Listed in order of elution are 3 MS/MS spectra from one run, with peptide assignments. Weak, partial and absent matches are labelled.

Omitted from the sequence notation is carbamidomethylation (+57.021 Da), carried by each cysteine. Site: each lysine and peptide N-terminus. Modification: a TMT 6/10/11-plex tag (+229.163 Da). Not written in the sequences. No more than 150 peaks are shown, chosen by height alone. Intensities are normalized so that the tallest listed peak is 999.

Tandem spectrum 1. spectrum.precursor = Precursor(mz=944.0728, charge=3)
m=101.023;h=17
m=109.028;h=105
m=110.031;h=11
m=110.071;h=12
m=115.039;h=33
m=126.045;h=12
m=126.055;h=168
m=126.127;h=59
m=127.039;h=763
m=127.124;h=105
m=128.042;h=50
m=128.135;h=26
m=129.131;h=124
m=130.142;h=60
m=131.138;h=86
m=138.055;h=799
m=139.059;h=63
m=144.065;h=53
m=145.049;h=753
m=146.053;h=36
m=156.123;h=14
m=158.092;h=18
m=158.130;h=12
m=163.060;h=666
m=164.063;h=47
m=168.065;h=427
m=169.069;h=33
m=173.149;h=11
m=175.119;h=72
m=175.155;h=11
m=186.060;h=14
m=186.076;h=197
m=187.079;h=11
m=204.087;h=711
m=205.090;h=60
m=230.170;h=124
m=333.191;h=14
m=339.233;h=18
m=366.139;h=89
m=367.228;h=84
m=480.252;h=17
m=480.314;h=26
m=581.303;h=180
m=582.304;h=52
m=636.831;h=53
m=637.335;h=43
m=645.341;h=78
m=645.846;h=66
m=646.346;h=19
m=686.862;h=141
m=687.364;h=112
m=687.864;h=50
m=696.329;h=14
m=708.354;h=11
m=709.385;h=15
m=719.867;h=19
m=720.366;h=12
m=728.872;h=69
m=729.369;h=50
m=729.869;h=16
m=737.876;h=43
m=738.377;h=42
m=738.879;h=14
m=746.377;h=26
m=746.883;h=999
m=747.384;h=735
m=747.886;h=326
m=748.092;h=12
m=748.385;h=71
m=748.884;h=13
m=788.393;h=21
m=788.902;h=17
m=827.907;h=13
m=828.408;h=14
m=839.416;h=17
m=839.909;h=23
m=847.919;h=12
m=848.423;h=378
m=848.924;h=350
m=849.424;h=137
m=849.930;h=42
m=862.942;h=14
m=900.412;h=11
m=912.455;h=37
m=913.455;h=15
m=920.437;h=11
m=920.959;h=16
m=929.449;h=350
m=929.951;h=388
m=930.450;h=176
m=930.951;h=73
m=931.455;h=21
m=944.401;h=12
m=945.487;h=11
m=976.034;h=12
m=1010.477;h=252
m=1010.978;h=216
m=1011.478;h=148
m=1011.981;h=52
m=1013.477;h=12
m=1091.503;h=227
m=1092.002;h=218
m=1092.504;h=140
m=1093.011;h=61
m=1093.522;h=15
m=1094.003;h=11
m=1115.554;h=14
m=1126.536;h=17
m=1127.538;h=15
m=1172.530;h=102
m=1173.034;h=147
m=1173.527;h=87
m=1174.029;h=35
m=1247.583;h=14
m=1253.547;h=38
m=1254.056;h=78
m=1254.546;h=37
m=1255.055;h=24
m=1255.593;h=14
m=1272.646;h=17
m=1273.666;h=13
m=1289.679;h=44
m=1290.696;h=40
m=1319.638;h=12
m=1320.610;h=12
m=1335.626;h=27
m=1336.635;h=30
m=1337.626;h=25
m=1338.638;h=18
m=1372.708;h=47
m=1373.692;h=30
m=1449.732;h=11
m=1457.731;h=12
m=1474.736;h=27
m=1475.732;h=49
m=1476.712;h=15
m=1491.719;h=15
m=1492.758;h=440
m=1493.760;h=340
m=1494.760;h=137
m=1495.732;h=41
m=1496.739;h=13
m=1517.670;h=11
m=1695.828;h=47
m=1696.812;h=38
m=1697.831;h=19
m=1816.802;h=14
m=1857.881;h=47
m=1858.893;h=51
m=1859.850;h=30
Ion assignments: 175.119: y(1) +R; 333.191: y(3) +SA; 480.252: y(4) +F; 581.303: y(5) +T; 696.329: y(6) +D; 367.228: b(1) +H; 480.314: b(2) +L; 709.385: b(4) +ND; 1115.554: b(8); 158.092: y(1)-NH3; 339.233: a(1); 138.055: ox HexNAc fragment; 144.065: ox HexNAc fragment; 168.065: ox HexNAc-2H2O; 186.076: ox HexNAc-H2O; 204.087: ox HexNAc; 366.139: ox HexHexNAc; 645.341: Y0²⁺; 746.883: Y1²⁺; 848.423: Y2²⁺; 929.449: Y3²⁺; 1010.477: Y4²⁺; 1091.503: Y5²⁺; 1289.679: Y0; 1492.758: Y1; 1695.828: Y2; 1857.881: Y3; 110.071: imm H; 230.170: tag ion; 126.127: reporter; 127.124: reporter; 128.135: reporter; 129.131: reporter; 130.142: reporter; 131.138: reporter; 139.059: ox HexNAc fragment+i; 169.069: ox HexNAc-2H2O+i; 187.079: ox HexNAc-H2O+i; 205.090: ox HexNAc+i; 582.304: y(5)+i; 645.846: Y0²⁺+i; 646.346: Y0²⁺+2i; 747.384: Y1²⁺+i; 747.886: Y1²⁺+2i; 748.385: Y1²⁺+3i; 848.924: Y2²⁺+i; 849.424: Y2²⁺+2i; 849.930: Y2²⁺+3i; 929.951: Y3²⁺+i; 930.450: Y3²⁺+2i; 930.951: Y3²⁺+3i; 1010.978: Y4²⁺+i; 1011.478: Y4²⁺+2i; 1011.981: Y4²⁺+3i; 1092.002: Y5²⁺+i; 1092.504: Y5²⁺+2i; 1093.011: Y5²⁺+3i; 1493.760: Y1+i; 1494.760: Y1+2i; 1858.893: Y3+i
Peptide: HLN(+1540.53)DTFSAR, probable
Modified residues: an N-glycan of composition HexNAc2Hex7 on N3
Mass error: -1.6 ppm
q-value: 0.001
Observed mass: 2829.197 Da

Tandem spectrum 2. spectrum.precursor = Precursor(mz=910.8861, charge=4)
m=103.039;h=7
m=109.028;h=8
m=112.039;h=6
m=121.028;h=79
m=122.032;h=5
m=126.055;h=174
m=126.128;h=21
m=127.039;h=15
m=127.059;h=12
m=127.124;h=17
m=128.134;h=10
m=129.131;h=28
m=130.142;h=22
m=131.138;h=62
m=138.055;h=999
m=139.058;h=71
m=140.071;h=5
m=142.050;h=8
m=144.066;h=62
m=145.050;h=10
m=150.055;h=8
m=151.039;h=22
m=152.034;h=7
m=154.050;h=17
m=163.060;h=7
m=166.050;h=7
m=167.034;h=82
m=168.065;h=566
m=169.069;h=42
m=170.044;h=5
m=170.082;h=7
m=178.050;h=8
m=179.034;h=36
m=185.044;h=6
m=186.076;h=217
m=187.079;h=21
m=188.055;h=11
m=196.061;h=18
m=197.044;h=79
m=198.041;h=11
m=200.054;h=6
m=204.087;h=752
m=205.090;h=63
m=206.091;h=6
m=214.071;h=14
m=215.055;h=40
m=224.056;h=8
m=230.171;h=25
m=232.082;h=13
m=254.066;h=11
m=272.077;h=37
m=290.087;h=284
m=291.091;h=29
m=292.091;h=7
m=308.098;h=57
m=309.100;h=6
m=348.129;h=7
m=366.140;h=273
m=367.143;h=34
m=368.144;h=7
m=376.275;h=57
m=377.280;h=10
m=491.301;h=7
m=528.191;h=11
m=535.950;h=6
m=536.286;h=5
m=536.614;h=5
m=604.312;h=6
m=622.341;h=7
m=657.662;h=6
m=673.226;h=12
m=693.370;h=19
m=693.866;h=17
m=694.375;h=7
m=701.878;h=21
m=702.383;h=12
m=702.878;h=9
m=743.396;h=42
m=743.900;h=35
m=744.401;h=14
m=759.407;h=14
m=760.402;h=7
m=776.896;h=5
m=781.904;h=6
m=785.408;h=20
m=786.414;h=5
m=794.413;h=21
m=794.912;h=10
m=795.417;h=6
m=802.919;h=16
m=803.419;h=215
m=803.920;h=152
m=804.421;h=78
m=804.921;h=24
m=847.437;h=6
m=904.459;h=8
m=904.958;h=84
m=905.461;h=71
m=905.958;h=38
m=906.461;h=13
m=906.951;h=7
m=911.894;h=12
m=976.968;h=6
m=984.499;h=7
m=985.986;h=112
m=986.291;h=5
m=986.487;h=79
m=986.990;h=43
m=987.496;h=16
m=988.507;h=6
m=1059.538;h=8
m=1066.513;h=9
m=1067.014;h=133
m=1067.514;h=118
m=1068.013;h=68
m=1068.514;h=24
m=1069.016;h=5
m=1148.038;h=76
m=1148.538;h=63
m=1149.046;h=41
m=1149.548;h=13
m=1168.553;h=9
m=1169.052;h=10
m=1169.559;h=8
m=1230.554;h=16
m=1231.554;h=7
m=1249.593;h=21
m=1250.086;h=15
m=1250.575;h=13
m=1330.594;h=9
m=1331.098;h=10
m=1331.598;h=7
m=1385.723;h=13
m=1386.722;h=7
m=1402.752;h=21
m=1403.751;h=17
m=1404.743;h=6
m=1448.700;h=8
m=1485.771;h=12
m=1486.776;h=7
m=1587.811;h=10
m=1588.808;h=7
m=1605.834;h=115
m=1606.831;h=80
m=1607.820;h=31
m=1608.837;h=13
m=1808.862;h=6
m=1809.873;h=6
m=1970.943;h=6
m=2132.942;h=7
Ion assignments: 376.275: y(1) +K; 759.407: y(4) +HMD; 138.055: ox HexNAc fragment; 144.066: ox HexNAc fragment; 168.065: ox HexNAc-2H2O; 186.076: ox HexNAc-H2O; 204.087: ox HexNAc; 290.087: ox NeuGc-H2O; 308.098: ox NeuGc; 366.140: ox HexHexNAc; 528.191: ox Hex2HexNAc; 701.878: Y0²⁺; 803.419: Y1²⁺; 904.958: Y2²⁺; 985.986: Y3²⁺; 1067.014: Y4²⁺; 1148.038: Y5²⁺; 1402.752: Y0; 1605.834: Y1; 230.171: tag ion; 126.128: reporter; 127.124: reporter; 128.134: reporter; 129.131: reporter; 130.142: reporter; 131.138: reporter; 139.058: ox HexNAc fragment+i; 169.069: ox HexNAc-2H2O+i; 187.079: ox HexNAc-H2O+i; 205.090: ox HexNAc+i; 206.091: ox HexNAc+2i; 291.091: ox NeuGc-H2O+i; 292.091: ox NeuGc-H2O+2i; 309.100: ox NeuGc+i; 367.143: ox HexHexNAc+i; 368.144: ox HexHexNAc+2i; 377.280: y(1)+i; 702.383: Y0²⁺+i; 702.878: Y0²⁺+2i; 803.920: Y1²⁺+i; 804.421: Y1²⁺+2i; 804.921: Y1²⁺+3i; 905.461: Y2²⁺+i; 905.958: Y2²⁺+2i; 906.461: Y2²⁺+3i; 986.487: Y3²⁺+i; 986.990: Y3²⁺+2i; 987.496: Y3²⁺+3i; 1067.514: Y4²⁺+i; 1068.013: Y4²⁺+2i; 1068.514: Y4²⁺+3i; 1148.538: Y5²⁺+i; 1149.046: Y5²⁺+2i; 1149.548: Y5²⁺+3i; 1403.751: Y0+i; 1404.743: Y0+2i; 1606.831: Y1+i
Peptide: N(+2236.76)ATQHMDK via the M+1 peak, probable
Modified residues: an N-glycan of composition HexNAc4Hex5NeuGc2 on N1
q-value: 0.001
Species: Bos taurus
Observed mass: 3639.515 Da (M+1 peak)

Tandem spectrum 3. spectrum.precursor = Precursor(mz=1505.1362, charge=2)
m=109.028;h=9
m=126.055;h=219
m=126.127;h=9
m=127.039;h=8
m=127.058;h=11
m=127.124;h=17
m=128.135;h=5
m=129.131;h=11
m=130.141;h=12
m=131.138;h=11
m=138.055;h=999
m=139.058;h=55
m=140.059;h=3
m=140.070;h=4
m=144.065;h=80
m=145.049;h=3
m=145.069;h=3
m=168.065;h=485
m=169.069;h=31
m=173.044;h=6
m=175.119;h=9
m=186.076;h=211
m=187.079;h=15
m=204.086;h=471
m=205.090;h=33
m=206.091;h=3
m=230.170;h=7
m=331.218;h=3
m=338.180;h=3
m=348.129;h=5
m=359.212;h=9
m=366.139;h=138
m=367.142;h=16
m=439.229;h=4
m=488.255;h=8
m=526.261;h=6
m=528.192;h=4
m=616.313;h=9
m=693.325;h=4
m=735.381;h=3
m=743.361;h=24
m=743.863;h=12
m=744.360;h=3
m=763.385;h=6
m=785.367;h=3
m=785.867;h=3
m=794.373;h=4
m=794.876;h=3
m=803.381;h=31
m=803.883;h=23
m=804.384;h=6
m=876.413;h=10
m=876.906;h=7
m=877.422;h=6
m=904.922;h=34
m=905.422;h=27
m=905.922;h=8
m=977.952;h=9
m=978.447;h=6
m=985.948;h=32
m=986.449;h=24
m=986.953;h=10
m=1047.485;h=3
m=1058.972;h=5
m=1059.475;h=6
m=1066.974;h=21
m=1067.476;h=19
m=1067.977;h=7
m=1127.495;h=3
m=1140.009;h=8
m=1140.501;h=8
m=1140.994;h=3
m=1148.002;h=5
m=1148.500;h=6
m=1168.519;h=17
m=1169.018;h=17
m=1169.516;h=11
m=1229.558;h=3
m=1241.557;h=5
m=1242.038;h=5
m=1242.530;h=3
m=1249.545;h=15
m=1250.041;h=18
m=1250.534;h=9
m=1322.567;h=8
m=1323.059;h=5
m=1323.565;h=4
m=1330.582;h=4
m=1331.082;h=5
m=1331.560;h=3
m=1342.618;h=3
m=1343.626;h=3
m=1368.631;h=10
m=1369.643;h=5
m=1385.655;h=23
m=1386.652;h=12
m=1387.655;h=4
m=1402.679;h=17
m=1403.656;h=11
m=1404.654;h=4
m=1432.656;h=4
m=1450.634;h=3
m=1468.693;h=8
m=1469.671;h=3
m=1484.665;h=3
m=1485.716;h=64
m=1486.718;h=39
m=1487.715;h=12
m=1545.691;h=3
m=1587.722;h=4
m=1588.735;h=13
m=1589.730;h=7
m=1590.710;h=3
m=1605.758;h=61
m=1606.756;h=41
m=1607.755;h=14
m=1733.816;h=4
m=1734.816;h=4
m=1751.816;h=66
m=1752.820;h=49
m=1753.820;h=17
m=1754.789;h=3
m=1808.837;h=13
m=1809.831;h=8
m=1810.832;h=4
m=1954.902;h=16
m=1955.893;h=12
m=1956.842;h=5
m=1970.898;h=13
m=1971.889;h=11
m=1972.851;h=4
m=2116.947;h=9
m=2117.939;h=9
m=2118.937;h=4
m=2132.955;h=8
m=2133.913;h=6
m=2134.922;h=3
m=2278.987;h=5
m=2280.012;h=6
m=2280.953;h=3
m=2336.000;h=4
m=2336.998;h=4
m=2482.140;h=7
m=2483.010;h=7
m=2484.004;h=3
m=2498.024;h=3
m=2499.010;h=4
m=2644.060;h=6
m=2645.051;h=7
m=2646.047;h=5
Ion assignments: none
Peptide: none found
Observed mass: 3008.258 Da

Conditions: Sample from Bos taurus. Serum proteins (35 µg) reduced with DTT, alkylated with iodoacetamide, acetone-precipitated, trypsin-digested, TMT sixplex labelled with pooled internal standard; nanoLC on C18 50 cm column, 120 min gradient, Q Exactive DDA. Experimental condition: material: serum; time: 12-24 h after calving; mixed groups: retained placenta and physiologic puerperium samples plus pooled internal standard. The digest was prepared with trypsin. Instrument: Q Exactive.